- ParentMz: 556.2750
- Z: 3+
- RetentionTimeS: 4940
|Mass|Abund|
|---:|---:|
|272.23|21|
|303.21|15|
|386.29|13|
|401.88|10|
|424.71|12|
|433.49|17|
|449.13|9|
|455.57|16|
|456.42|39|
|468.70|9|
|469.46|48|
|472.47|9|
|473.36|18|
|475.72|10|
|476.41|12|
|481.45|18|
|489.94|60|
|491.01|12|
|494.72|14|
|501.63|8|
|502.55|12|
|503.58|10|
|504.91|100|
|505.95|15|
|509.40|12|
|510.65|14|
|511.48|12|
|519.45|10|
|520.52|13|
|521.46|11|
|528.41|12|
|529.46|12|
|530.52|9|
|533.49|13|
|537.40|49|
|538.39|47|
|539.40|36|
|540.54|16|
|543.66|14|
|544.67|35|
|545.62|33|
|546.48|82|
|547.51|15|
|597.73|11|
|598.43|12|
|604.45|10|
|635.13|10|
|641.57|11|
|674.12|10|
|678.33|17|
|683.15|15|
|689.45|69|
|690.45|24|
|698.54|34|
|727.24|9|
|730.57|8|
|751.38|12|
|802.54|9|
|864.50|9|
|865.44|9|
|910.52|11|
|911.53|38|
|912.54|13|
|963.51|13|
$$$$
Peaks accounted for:
272.23	y2 +PR
386.29	y3 +N
473.36	y4 +S
689.45	y6 +ES
802.54	y7 +L
401.88	y7²⁺
683.15	y12²⁺
303.21	b2 +C(+71.04)K
604.45	b5 +PGF
751.38	b6 +F
865.44	b7 +N
433.49	b7²⁺
489.94	b8²⁺ +L
641.57	b11²⁺ +ESS
698.54	b12²⁺ +N
690.45	y6 13C
Putative peptide: C(+71.04)KPGFFNLESSNPR
Certainty: moderate, 65%
Observed mass: 1665.803 Da

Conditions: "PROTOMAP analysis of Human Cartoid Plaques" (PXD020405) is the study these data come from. Sample origin: Homo sapiens. Experimental condition: material: carotid atherosclerotic plaque tissue; clinical group: carotid atherosclerosis; method: SDS-PAGE in-gel tryptic digest, label-free LC-MS/MS; fraction: gel band 1. Digested with trypsin. Fragmented by CID. Fragments were measured at unit resolution, so match them within 0.5 m/z.